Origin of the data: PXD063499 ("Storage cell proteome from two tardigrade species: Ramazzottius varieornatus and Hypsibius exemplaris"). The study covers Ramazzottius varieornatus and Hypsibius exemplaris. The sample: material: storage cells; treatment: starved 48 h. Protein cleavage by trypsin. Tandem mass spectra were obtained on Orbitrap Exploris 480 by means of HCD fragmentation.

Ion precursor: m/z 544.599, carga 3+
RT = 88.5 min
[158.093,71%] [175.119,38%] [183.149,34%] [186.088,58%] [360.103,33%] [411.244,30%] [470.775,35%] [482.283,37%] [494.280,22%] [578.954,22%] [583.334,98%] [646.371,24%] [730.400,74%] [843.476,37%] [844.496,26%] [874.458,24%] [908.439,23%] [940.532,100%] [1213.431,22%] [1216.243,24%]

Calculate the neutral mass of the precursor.
In daltons, 1630.775, from (m/z − 1.00728) × 3.

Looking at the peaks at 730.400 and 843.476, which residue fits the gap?
For a gap of 113.076, the match is leucine or isoleucine (L/I), with residue mass 113.084.

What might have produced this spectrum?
{"NAEDDFPLFTAVHR": 0.99}

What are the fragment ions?
y1+ (175.119); y3+ (411.244); y4+ (482.283); y5+ (583.334); y6+ (730.400); y7+ (843.476); y8+ (940.532); y8++ (470.775); b2+ (186.088); a2+ (158.093); internal EDD (360.103)

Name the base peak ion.
m/z 940.532 is labelled y8+, which refers to the last 8 residues (PLFTAVHR), charge 1+.